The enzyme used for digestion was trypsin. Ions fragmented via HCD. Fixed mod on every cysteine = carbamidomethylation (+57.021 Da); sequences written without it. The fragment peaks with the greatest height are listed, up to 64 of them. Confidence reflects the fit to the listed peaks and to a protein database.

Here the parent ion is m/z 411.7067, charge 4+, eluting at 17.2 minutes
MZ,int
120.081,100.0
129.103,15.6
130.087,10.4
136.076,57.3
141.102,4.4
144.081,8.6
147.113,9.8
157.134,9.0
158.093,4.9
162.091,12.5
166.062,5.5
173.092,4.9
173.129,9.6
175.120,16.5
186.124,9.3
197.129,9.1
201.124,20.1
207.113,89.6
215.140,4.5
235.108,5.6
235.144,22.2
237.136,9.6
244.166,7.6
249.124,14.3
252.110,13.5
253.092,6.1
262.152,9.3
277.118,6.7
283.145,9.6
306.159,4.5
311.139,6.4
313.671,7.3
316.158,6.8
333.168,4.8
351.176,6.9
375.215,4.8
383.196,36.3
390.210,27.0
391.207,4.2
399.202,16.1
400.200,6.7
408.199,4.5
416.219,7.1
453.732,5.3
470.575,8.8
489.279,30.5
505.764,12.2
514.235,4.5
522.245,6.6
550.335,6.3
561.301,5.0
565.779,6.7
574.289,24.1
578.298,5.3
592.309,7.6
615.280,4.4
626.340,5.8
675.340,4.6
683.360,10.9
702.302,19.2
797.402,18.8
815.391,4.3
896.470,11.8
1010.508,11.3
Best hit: SFYVHNVNGHVQSR
Reliability: almost certain
Modifications: none
Molecular formula: C72H106N24O21
Calculated mass: 1642.7964 Da
Precursor mass error: +0.8 ppm
Backbone bonds with an ion: 12 of 13
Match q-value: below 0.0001
Measured neutral mass: 1642.798 Da
Stretches of unproven order: S1-F2
Annotation:
175.120,y(1)
262.152,y(2)
390.210,y(3)
489.279,y(4)
626.340,y(5)
313.671,y(5)^2
683.360,y(6)
797.402,y(7)
399.202,y(7)^2
896.470,y(8)
1010.508,y(9)
505.764,y(9)^2
574.289,y(10)^2
383.196,y(10)^3
416.219,y(11)^3
470.575,y(12)^3
235.108,b(2)
158.093,y(1)-NH3
565.779,y(10)-NH3^2
207.113,a(2)
237.136,internal-VH
252.110,internal-HN
283.145,internal-FY-CO
311.139,internal-FY
351.176,internal-VHN
400.200,internal-YVH
408.199,internal-VNGH
120.081,imm. F
136.076,imm. Y